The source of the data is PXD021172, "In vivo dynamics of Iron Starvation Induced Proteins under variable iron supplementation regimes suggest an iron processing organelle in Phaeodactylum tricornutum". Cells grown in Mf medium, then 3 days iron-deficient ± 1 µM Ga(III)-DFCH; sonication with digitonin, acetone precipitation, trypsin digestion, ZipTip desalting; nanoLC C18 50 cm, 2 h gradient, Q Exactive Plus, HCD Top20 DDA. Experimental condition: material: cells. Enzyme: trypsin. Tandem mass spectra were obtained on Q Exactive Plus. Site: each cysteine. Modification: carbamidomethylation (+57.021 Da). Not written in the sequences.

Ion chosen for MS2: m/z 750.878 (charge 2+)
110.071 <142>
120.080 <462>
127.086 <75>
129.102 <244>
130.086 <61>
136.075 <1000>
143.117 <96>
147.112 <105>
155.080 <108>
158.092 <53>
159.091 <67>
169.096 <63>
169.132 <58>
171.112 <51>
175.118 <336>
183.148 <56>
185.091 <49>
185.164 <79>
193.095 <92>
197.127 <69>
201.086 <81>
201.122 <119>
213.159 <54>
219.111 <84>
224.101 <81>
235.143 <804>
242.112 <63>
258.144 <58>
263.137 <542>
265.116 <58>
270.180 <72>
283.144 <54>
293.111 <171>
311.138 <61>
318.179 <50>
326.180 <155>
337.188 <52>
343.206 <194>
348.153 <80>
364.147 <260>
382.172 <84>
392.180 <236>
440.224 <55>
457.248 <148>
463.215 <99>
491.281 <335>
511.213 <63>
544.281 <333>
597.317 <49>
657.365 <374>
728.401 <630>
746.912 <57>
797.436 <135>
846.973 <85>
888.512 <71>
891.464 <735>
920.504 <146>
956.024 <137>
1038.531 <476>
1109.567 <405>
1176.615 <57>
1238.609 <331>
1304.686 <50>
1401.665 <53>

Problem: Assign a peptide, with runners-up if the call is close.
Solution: VYEAFYALSNPAR [99%]

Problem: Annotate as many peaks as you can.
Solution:
- imm(F), 120.080
- imm(Y), 136.075
- y1-NH3, 158.092
- internal-PA, 169.096
- y1, 175.118
- internal-EA, 201.086
- internal-LS, 201.122
- internal-AF, 219.111
- a2, 235.143
- b2, 263.137
- internal-YE-CO, 265.116
- internal-FY-CO, 283.144
- internal-YE, 293.111
- internal-FY, 311.138
- y3-NH3, 326.180
- y3, 343.206
- internal-EAF, 348.153
- internal-YEA, 364.147
- internal-AFY, 382.172
- b3, 392.180
- y4-NH3, 440.224
- y4, 457.248
- b4, 463.215
- internal-YEAF, 511.213
- y5, 544.281
- y6, 657.365
- y7, 728.401
- y8, 891.464
- y9, 1038.531
- y10, 1109.567
- y11, 1238.609
- y12, 1401.665

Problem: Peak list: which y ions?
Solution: y1, y3, y4, y5, y6, y7, y8, y9, y10, y11 and y12.

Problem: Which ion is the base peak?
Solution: The ion at m/z 136.075 is imm(Y), corresponding to the immonium ion of tyrosine.